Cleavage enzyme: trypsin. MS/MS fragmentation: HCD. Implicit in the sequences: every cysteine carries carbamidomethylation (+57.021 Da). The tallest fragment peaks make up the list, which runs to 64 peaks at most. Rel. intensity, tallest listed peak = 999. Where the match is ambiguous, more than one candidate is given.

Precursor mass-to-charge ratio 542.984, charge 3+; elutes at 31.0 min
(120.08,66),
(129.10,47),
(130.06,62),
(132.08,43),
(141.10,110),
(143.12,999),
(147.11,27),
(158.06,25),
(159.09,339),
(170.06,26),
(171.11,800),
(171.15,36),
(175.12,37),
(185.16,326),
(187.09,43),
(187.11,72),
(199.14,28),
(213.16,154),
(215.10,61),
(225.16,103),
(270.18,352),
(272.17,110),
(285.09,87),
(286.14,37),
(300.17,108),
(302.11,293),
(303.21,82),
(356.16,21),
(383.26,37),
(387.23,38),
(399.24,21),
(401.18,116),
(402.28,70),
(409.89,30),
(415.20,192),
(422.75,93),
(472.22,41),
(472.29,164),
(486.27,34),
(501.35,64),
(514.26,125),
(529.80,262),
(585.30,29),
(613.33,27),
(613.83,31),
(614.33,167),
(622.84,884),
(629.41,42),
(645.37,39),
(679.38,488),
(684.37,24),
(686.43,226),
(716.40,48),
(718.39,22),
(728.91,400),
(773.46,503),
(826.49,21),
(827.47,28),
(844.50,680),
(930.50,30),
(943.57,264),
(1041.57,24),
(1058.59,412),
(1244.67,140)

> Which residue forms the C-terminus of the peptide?
K (lysine).

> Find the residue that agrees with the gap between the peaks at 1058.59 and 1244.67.
For a gap of 186.08, the match is tryptophan (W), with residue mass 186.08.

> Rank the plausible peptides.
AVVLWDVASGQVVRK
ID confidence: 99%

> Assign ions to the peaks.
y(1)-H2O (129.10) | a(2) (143.12) | y(1) (147.11) | immonium W (159.09) | b(2) (171.11) | int(VV-CO) (171.15) | int(VL-CO) (185.16) | int(DV-CO) (187.11) | int(VV) (199.14) | int(VL) (213.16) | int(DV) (215.10) | b(3) (270.18) | int(LW-CO) (272.17) | int(DVA) (286.14) | int(LW) (300.17) | int(WD) (302.11) | y(2) (303.21) | b(4) (383.26) | y(7)²⁺ (387.23) | int(WDV) (401.18) | y(3) (402.28) | int(LWD) (415.20) | y(8)²⁺ (422.75) | int(WDVA) (472.22) | y(9)²⁺ (472.29) | y(4) (501.35) | int(VLWD) (514.26) | y(10)²⁺ (529.80) | y(11)-H2O²⁺ (613.83) | y(11)-NH3²⁺ (614.33) | y(11)²⁺ (622.84) | y(5) (629.41) | y(12)²⁺ (679.38) | b(6) (684.37) | y(6) (686.43) | y(13)²⁺ (728.91) | y(7) (773.46) | y(8)-H2O (826.49) | y(8)-NH3 (827.47) | y(8) (844.50) | y(9) (943.57) | y(10)-NH3 (1041.57) | y(10) (1058.59) | y(11) (1244.67)

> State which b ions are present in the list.
b2, b3, b4 and b6.

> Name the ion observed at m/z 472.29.
m/z 472.29 is due to y(9)²⁺, that is, the last 9 residues (VASGQVVRK), charge 2+.